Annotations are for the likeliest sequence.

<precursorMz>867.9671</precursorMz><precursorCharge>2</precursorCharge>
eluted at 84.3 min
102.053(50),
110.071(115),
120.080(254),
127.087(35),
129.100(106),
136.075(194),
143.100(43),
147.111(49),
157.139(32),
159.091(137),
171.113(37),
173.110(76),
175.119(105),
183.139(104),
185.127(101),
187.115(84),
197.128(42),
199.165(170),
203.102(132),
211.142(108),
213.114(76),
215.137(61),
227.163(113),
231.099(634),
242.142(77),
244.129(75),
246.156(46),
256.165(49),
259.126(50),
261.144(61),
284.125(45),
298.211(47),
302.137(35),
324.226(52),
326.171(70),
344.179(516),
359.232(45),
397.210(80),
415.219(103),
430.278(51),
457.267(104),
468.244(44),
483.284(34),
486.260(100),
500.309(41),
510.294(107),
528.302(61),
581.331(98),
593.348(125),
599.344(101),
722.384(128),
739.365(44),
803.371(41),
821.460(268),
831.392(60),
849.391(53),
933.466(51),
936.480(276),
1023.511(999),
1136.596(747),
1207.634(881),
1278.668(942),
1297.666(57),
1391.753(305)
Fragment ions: 175.12 y1 +R, 246.16 y2 +A, 430.28 y4 +AI, 722.38 y6 +EY, 821.46 y7 +V, 936.48 y8 +D, 1023.51 y9 +S, 1136.60 y10 +L, 1207.63 y11 +A, 1278.67 y12 +A, 1391.75 y13 +L, 231.10 b2 +TE, 344.18 b3 +L, 457.27 b4 +L, 528.30 b5 +A, 599.34 b6 +A, 326.17 b3-H2O, 510.29 b5-H2O, 581.33 b6-H2O, 203.10 a2, 500.31 a5, 185.13 LA internal, 256.17 LAA internal, 284.13 SDV-H2O internal, 298.21 LLA internal, 302.14 SDV internal, 415.22 LSDV internal, 136.08 immonium Y
Interpretation: TELLAALSDVEYAIAR
Estimated probability: 0.99
Formula: C77H127N19O26
Precursor error: -0.2 ppm
Cleavages seen: 12 of 15
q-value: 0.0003

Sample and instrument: Proteins were digested with trypsin.